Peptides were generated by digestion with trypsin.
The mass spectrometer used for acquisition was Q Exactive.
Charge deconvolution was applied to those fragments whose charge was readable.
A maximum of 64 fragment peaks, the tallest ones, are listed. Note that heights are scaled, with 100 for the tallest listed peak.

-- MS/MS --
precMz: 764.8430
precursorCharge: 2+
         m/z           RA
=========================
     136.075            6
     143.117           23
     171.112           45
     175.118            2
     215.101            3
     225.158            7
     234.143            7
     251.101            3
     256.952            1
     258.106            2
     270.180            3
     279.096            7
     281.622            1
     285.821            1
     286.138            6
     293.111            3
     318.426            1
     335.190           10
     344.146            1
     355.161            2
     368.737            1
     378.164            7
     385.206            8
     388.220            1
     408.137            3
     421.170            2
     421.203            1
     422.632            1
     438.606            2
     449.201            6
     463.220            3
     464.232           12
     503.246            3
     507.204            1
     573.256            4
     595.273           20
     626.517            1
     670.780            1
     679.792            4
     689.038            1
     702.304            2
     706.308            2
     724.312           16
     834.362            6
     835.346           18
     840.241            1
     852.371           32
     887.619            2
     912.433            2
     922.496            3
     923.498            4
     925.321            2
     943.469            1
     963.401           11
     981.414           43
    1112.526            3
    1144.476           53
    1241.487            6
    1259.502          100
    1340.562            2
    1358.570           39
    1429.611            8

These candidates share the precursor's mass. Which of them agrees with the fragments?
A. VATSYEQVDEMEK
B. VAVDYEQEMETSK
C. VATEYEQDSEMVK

VAVDYEQEMETSK (B).

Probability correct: 99%
Annotation: Y immonium at 136.075, a2+ at 143.117, b2+ at 171.112, internal VD at 215.101, y2+ at 234.143, internal DY-CO at 251.101, internal EQ at 258.106, b3+ at 270.180, internal DY at 279.096, internal AVD at 286.138, internal YE at 293.111, y3+ at 335.190, internal VDY at 378.164, b4+ at 385.206, internal DYE at 408.137, internal YEQ at 421.170, internal AVDY at 449.201, y4+ at 464.232, internal VDYE at 507.204, y5+ at 595.273, y11-H2O++ at 670.780, y11++ at 679.792, y6-H2O+ at 706.308, y6+ at 724.312, y7-H2O+ at 834.362, y7-NH3+ at 835.346, y7+ at 852.371, y8-H2O+ at 963.401, y8+ at 981.414, y9+ at 1144.476, y10-H2O+ at 1241.487, y10+ at 1259.502, y11-H2O+ at 1340.562, y11+ at 1358.570, y12+ at 1429.611